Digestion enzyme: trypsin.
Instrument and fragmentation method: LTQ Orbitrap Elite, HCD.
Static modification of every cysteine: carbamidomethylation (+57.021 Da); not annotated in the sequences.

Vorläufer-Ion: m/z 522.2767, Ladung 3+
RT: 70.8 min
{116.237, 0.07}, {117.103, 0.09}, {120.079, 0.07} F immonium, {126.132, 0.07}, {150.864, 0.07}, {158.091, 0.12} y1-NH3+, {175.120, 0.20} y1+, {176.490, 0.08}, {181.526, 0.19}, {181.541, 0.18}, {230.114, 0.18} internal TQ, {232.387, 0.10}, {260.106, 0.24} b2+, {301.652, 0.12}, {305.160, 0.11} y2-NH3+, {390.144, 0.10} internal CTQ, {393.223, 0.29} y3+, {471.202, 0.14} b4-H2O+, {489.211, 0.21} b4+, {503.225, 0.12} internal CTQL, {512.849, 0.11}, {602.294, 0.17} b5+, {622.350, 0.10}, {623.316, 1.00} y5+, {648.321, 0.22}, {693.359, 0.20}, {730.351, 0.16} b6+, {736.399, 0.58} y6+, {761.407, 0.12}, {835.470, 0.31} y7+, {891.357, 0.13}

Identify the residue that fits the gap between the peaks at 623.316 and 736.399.
They sit 113.083 apart, and that matches leucine or isoleucine (L/I) (residue mass 113.084).

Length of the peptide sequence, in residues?
13 amino acid residues.

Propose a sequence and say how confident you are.
- VCTQLQVLTEAFR 99%

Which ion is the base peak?
The peak at m/z 623.316 is assigned to y5+, which represents the last 5 residues (TEAFR), charge 1+.

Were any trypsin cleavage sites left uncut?
Count: 0.